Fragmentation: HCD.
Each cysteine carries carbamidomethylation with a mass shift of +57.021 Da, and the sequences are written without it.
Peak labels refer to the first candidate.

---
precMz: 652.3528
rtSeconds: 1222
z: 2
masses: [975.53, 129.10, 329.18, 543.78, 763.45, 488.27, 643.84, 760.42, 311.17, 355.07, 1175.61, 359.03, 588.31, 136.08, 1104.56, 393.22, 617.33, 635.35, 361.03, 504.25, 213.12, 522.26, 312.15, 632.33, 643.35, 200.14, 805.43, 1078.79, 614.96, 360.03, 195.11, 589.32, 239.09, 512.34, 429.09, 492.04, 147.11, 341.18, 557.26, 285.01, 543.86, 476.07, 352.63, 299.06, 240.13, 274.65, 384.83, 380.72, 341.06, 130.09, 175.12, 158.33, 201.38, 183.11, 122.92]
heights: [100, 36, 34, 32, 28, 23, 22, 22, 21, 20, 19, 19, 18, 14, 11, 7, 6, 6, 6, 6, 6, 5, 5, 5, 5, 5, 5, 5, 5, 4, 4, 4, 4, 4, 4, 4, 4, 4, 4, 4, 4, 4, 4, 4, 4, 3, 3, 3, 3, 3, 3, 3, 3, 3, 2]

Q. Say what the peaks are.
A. 175.12 -> y1 +R, 393.22 -> y3 +AF, 522.26 -> y4 +E, 635.35 -> y5 +I, 763.45 -> y6 +K, 975.53 -> y8 +PD, 488.27 -> y8(2+), 1104.56 -> y9 +E, 1175.61 -> y10 +A, 588.31 -> y10(2+), 200.14 -> b2 +KA, 329.18 -> b3 +E, 543.78 -> y9-H2O(2+), 183.11 -> b2-NH3, 311.17 -> b3-H2O, 312.15 -> b3-NH3, 643.35 -> precursor-H2O(2+), 643.84 -> precursor-NH3(2+), 341.18 -> int(PDK)

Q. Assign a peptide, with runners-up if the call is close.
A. KAEPDKIEAFR, 99%

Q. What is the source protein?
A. Phosphoglycerate kinase 2 (PGK2, P07205), residues 141 to 151.

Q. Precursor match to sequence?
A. Using the theoretical m/z of 652.3539, one obtains an error of -1.7 ppm.